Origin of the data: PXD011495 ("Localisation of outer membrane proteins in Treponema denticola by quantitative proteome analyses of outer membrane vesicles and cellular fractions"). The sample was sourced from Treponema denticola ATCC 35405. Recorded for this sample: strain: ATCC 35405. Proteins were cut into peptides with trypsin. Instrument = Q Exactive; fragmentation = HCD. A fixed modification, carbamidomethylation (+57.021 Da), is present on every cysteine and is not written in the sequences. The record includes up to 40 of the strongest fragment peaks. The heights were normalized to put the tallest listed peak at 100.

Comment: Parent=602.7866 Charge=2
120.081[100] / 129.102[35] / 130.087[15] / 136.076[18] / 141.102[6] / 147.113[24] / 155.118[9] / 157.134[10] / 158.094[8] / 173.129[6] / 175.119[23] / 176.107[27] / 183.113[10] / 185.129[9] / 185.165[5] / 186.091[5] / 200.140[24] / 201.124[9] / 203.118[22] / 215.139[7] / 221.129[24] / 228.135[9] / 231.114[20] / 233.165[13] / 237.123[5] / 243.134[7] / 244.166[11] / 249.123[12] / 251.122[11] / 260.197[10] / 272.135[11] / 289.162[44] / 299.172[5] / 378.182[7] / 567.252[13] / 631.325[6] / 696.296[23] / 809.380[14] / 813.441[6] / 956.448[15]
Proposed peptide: FTFIEYDNR
Reliability: confident, 99%
Mods: none | Calculated mass: 1203.5560 Da | Error: +2.2 ppm | Explained intensity: 54% | Cleavages seen: 6 of 8 | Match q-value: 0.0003 | Taxon: Treponema denticola | Observed mass: 1203.559 Da
Peaks accounted for: 120.081 is immonium F, 136.076 is immonium Y, 158.094 is y1-NH3, 175.119 is y1, 215.139 is int. IE-CO, 221.129 is a2, 231.114 is b2-H2O, 243.134 is int. IE, 249.123 is b2, 272.135 is y2-NH3, 289.162 is y2, 378.182 is b3-H2O, 567.252 is y4, 696.296 is y5, 809.380 is y6, 956.448 is y7